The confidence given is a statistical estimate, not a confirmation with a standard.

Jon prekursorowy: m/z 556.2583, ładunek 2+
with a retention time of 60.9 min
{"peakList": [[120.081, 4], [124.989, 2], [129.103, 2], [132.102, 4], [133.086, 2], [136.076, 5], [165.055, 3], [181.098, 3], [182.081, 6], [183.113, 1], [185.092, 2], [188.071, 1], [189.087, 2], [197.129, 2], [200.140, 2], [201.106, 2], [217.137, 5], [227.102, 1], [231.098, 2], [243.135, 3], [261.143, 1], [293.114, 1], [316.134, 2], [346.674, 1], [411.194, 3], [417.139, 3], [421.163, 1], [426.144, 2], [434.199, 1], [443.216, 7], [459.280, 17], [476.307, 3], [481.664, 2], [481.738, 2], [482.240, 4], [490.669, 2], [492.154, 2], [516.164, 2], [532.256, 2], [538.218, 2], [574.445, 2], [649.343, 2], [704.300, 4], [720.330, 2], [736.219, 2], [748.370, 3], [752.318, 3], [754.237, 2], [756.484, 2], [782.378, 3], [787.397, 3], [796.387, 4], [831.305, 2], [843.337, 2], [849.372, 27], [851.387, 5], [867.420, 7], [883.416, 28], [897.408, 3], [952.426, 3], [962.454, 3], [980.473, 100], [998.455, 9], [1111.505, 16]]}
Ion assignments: y1 (132.102), y2 (261.143), y6 (796.387), y7 (883.416), y8 (980.473), b3 (316.134), y2-H2O (243.135), y8-H2O (962.454), y8-H2O^2 (481.738), a2 (201.106), internal PS (185.092), internal ST (189.087), internal YE (293.114), internal PSTRDY (720.330), immonium Y (136.076)
Possible sequences: {"MPSTRDYEI": 0.99}
Modified residues: none; Calculated mass: 1110.5016 Da; Precursor error: +0.4 ppm; Explained intensity: 46%; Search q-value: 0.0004; Source protein: Focal adhesion kinase 1 (PTK2, Q05397); Species: Homo sapiens; Neutral mass: 1110.502 Da

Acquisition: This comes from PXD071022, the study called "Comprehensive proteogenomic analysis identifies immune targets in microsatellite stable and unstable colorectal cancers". Source organism: Homo sapiens. These peptides were analyzed without prior protease digestion. Tandem mass spectra were obtained on Orbitrap Ascend.